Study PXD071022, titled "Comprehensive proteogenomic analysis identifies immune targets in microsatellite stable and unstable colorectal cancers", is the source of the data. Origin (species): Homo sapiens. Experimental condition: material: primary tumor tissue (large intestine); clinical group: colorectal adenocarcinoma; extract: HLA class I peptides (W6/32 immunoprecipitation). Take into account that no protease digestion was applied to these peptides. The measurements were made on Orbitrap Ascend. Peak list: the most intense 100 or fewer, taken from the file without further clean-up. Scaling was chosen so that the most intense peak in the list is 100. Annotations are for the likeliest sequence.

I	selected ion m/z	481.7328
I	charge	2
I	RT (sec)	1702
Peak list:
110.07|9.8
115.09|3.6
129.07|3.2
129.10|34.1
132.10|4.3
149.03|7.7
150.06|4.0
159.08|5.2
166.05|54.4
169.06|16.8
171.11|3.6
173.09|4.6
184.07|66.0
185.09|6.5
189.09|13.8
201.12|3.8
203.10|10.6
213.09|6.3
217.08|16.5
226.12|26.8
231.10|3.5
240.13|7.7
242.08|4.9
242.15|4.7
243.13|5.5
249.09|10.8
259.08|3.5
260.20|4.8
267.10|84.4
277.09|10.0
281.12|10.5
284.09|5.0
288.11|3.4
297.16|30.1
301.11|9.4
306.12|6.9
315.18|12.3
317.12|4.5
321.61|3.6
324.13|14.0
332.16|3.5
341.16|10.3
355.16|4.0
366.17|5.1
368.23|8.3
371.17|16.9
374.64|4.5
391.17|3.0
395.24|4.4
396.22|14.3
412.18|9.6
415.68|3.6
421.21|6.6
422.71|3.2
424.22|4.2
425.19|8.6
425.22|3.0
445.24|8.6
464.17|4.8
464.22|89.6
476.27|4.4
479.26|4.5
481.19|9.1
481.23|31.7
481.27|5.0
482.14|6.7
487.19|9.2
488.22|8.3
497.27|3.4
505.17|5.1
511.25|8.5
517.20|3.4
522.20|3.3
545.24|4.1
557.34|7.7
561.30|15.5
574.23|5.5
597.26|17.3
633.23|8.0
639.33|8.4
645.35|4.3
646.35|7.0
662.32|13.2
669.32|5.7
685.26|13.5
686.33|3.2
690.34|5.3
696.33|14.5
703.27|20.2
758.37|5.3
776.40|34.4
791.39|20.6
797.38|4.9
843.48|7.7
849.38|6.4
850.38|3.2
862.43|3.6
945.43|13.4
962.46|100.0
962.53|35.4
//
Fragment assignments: {"110.07": "immonium H", "132.10": "y_1", "159.08": "a_2", "169.06": "b_2-H2O", "260.20": "y_2", "306.12": "b_3-H2O", "324.13": "b_3", "476.27": "y_4", "487.19": "b_4", "574.23": "b_5", "639.33": "y_5", "685.26": "b_6-H2O", "703.27": "b_6", "776.40": "y_6", "962.46": "p"}
Sequences that fit:
1. GEHYSEKL: 90%
Molecular formula: C42H63N11O15; Intensity explained: 21%; Bonds covered: 6 of 7; Protein's organism: Homo sapiens